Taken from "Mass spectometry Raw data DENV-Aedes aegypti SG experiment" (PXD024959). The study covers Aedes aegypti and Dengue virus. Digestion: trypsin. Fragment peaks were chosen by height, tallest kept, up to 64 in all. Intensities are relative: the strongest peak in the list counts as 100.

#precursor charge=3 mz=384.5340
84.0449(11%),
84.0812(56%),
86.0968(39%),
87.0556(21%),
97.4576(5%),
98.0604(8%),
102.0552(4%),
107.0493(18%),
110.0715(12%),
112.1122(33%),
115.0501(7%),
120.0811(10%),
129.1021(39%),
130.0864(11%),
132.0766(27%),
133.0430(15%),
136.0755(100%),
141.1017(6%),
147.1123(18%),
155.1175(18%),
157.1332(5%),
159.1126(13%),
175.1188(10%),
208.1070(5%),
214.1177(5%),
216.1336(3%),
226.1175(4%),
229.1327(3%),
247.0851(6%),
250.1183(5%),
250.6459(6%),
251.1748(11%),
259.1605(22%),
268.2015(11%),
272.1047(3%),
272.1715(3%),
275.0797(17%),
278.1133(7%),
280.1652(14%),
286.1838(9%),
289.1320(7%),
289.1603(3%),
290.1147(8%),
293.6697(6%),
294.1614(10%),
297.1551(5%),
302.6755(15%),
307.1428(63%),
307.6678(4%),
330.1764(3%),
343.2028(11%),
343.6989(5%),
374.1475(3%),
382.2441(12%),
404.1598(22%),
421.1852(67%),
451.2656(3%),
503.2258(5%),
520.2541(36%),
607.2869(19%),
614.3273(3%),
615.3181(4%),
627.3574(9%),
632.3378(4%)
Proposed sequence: [Delta:H(2)C(2)]-LKNYSVNC[Carbamidomethyl]K (prob. 0.85)
PTMs: an acetaldehyde adduct on the N-terminus and carbamidomethylation on C8
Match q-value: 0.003
Source protein: Uncharacterized protein (110675609, A0A6I8U0E2)
Species: Aedes aegypti
Observed mass: 1150.580 Da
Residues whose order the peaks leave open: L1-K2
Fragment matches:
84.0812  immonium K-NH3
86.0968  immonium L/I
87.0556  immonium N
112.1122  a1+
129.1021  y1-H2O+
130.0864  y1-NH3+
133.0430  immonium C(cam)
136.0755  immonium Y
147.1123  y1+
214.1177  int. VN
247.0851  int. NC[Carbamidomethyl]-CO
250.1183  int. NY-CO
251.1748  b2-NH3+
268.2015  b2+
275.0797  int. NC[Carbamidomethyl]
278.1133  int. NY
289.1320  y2-H2O+
290.1147  y2-NH3+
307.1428  y2+
307.6678  b5-H2O++
374.1475  int. VNC[Carbamidomethyl]
382.2441  b3+
404.1598  y3-NH3+
421.1852  y3+
503.2258  y4-NH3+
520.2541  y4+
607.2869  y5+
614.3273  b5-H2O+
615.3181  b5-NH3+
632.3378  b5+